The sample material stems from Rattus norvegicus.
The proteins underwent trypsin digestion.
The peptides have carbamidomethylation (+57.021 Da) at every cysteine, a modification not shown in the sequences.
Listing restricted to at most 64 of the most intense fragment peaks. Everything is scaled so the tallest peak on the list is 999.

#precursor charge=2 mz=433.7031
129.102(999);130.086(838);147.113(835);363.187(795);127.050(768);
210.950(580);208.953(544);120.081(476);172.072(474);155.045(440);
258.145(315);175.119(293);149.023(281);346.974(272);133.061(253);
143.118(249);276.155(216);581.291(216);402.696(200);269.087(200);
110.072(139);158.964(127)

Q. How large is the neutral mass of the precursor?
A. It is 865.392 Da, since (m/z − 1.00728) × 2 gives that value.

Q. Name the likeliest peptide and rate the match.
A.
- GNNFASEK	99%

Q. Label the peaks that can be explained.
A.
- Imm-F, 120.081
- y1-18, 129.102
- y1-17, 130.086
- y1, 147.113
- b2-17, 155.045
- b2, 172.072
- y2-18, 258.145
- b3-17, 269.087
- y2, 276.155
- y3, 363.187
- y5, 581.291

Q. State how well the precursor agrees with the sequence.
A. Calc. m/z 433.7038, error -1.6 ppm.

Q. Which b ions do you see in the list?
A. b2.